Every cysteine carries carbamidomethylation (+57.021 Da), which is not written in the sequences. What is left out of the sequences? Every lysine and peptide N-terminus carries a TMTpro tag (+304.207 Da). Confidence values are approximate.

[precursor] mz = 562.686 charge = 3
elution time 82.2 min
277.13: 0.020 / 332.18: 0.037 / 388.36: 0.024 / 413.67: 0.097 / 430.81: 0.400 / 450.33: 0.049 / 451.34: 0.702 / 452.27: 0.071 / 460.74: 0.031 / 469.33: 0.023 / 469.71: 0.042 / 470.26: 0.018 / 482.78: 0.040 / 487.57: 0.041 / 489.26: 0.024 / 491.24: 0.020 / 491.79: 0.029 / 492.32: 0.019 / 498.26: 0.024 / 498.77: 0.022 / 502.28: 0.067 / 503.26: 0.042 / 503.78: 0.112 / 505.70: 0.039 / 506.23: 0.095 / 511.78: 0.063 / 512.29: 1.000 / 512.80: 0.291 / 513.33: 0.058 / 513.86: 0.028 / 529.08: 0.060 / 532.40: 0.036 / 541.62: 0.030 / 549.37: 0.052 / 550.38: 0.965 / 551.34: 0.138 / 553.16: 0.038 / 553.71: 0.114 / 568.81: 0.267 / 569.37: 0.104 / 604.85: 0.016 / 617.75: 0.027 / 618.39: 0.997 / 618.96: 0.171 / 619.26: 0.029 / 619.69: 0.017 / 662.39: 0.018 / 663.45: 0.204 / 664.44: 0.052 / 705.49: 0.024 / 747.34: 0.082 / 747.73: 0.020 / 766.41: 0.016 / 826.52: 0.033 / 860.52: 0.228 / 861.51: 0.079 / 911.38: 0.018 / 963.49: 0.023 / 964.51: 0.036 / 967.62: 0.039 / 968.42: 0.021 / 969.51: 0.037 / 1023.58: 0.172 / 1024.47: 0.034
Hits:
1. GGTGLGLYIVK (prob. 0.99)
Explained intensity: 75%
Bond coverage: 6 of 10
Order taken from the database: G1-L5
Fragment assignments:
ion	m/z
y1	451.34
y2	550.38
y3	663.45
y4	826.52
y4++	413.67
y6++	498.77
b6	747.34
b7	860.52
b7++	430.81
b8	1023.58
b8++	512.29
b9++	568.81
b10++	618.39
y2-H2O	532.40
b3-H2O	502.28
a4	549.37
b8-H2O++ or b8-NH3++	503.78
y1 isotope	452.27
y2 isotope	551.34
y3 isotope	664.44
b7 isotope	861.51
b8 isotope	1024.47

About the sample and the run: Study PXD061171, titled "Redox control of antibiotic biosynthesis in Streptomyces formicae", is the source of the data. The sample material stems from Streptomyces formicae. The study examines how the formicamycin biosynthetic gene cluster in Streptomyces formicae is regulated by its pathway-specific regulators, including the redox-sensitive MarR-family repressor ForJ. Whole-cell proteomics compared wild type with a forJ deletion mutant grown on solid medium, using TMT16plex multiplexing with high-pH reversed-phase fractionation. Sample conditions: material: whole-cell biomass; medium: SFM agar; time: 5 days growth. enzyme=trypsin. Fragmentation: CID; instrument: Orbitrap Eclipse. Fragment m/z values are accurate only to about 0.5.